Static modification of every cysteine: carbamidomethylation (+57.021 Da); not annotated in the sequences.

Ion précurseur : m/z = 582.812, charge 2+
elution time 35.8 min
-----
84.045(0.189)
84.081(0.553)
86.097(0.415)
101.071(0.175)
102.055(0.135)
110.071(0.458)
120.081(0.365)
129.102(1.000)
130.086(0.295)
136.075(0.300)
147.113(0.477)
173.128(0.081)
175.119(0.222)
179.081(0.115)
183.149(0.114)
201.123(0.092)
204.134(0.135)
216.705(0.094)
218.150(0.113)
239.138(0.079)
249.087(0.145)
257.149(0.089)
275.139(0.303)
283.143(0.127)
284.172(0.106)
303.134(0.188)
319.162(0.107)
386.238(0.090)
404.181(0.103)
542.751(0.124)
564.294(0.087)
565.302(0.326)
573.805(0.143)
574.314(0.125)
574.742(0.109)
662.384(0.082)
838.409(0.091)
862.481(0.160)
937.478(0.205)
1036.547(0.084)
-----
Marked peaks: 147.113 -> y1 +K, 284.172 -> y2 +H, 862.481 -> y7, 303.134 -> b2 +[+26.0157]-FE, 404.181 -> b3 +T, 129.102 -> y1-H2O, 130.086 -> y1-NH3, 275.139 -> a2, 573.805 -> p-H2O++, 84.045 -> immonium E-H2O, 84.081 -> immonium K-NH3, 86.097 -> immonium L/I, 101.071 -> immonium Q, 102.055 -> immonium E, 110.071 -> immonium H, 120.081 -> immonium F
Sequence: [+26.0157]-FETVHQIHK (fairly high)
Backbone bonds with an ion: 4 of 8
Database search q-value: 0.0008
From protein: 55 kDa erythrocyte membrane protein (Mpp1, P70290)
Location: 363-371
Taxon: Mus musculus
Precursor neutral mass: 1163.609 Da
Order not fixed by the main ion series: F1-E2, V4-I7

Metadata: Sample organism: Mus musculus. The study asks whether glycolipid- and galectin-driven (GL-Lect) endocytosis operates in mouse intestinal enterocytes. Galectins in jejunum enterocyte lysates were enriched with lactose beads and identified by MS. His-tagged galectin-3 bound to jejunum (versus PBS alone) was pulled down with Ni-NTA to identify its binding partners. Enzymatic digestion was performed using trypsin. The technique used to fragment the peptides was HCD.